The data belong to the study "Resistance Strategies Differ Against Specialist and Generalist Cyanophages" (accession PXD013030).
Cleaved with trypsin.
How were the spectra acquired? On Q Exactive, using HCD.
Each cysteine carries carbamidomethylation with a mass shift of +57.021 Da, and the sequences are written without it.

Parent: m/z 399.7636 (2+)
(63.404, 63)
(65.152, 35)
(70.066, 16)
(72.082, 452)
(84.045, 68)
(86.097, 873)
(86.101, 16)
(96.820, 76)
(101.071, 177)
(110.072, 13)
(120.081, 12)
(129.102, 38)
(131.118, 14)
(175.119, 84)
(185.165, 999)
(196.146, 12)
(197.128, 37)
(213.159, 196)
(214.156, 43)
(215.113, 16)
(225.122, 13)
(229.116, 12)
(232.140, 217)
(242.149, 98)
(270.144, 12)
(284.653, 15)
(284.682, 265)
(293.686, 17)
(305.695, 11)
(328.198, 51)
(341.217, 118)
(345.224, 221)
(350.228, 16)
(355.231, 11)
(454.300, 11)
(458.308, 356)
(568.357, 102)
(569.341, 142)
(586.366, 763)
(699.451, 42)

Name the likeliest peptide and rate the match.
- VIQILGR: 99%

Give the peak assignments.
a2 185.165, immonium L/I 86.097, y5 586.366, immonium V 72.082, y4 458.308, y3 345.224, y2 232.140, b2 213.159, immonium Q 101.071, y5-NH3 569.341, b3 341.217, int. IQ 242.149, y1 175.119, immonium Q-NH3 84.045, y3-NH3 328.198, int. IQ-CO 214.156, y6 699.451, y5^2 293.686, y2-NH3 215.113, y6^2 350.228, int. IQI 355.231, b4 454.300